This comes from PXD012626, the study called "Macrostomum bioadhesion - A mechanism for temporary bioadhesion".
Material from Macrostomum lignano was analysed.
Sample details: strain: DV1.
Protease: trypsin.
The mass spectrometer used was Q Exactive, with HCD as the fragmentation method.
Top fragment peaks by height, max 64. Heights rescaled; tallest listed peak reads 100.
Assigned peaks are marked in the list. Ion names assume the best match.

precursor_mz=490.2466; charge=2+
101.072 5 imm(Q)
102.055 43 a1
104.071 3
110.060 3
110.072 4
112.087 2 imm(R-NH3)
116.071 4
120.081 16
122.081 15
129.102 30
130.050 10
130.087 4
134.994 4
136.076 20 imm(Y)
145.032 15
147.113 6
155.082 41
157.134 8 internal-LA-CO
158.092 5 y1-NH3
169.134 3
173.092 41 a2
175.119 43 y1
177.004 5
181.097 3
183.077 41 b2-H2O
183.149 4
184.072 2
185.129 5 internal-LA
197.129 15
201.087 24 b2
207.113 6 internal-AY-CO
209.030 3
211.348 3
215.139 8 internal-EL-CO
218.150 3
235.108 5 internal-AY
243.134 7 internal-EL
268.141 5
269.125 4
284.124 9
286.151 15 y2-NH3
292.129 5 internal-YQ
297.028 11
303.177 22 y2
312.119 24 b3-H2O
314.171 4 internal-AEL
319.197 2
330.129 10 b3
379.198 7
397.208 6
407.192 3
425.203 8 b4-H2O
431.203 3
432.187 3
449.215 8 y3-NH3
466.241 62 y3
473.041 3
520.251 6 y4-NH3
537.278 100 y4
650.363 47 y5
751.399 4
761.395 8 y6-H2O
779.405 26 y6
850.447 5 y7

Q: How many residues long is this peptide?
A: Its length is 8 residues.

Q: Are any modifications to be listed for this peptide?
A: No, none.

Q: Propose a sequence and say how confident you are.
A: EAELAYQR
Estimated confidence: confident

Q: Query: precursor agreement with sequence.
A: Expected m/z 490.2458; deviation +1.6 ppm.